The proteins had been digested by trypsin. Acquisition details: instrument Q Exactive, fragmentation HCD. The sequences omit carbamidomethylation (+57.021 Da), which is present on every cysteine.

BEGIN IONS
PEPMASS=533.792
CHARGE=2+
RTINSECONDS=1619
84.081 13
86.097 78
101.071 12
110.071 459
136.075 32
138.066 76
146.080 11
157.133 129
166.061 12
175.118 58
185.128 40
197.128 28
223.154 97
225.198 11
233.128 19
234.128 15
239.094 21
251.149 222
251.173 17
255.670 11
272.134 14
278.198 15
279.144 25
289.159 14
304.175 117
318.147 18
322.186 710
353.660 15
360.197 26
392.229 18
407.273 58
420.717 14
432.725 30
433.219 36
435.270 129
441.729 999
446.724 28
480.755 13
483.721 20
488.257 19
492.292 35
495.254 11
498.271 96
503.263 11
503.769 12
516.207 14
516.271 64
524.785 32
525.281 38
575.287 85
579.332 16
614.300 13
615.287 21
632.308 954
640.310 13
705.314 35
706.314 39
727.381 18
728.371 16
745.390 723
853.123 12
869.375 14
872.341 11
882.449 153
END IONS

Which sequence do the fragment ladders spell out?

Precursor neutral mass is 1065.569 Da (m/z 533.792, charge state 2+).

With water plus a proton (19.018) as the starting point, the y ladder from the C-terminus reads:
y1 175.118: +156.100 = R
y2 289.159: +114.041 = N
y3 360.197: +71.038 = A
y4 488.257: +128.060 = Q
y5 575.287: +87.030 = S
y6 632.308: +57.021 = G
y7 745.390: +113.082 = L/I
y8 882.449: +137.059 = H
The gap from the last y ion to the whole peptide (MH+) is 184.13, which corresponds to tentatively A + L/I, order unknown

Start at 1.007 (a proton) and follow the b series from the N-terminus:
b2 185.128: +184.121 = tentatively A + L/I, order unknown
b3 322.186: +137.058 = H
b4 435.270: +113.084 = L/I
b5 492.292: +57.022 = G

Sequence with mass gaps: (184.121 Da)HLGSQANR. L = Leu or Ile.

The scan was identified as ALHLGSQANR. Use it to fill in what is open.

184.121 = AL (calculated 184.121)
Its calculated mass is 1065.568 Da, and the precursor gives 1065.569.

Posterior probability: 99%
Peak identities:
- 86.10: imm L/I
- 101.07: imm Q
- 110.07: imm H
- 157.13: a2
- 175.12: y1
- 185.13: b2
- 223.15: internal-LH-28
- 251.15: internal-LH
- 272.13: y2-17
- 279.14: y5-18(2+)
- 289.16: y2
- 304.18: b3-18
- 322.19: b3
- 360.20: y3
- 407.27: a4
- 432.73: y8-18(2+)
- 433.22: y8-17(2+)
- 435.27: b4
- 441.73: y8(2+)
- 488.26: y4
- 492.29: b5
- 498.27: y9(2+)
- 524.79: p-18(2+)
- 525.28: p-17(2+)
- 575.29: y5
- 614.30: y6-18
- 615.29: y6-17
- 632.31: y6
- 727.38: y7-18
- 728.37: y7-17
- 745.39: y7
- 882.45: y8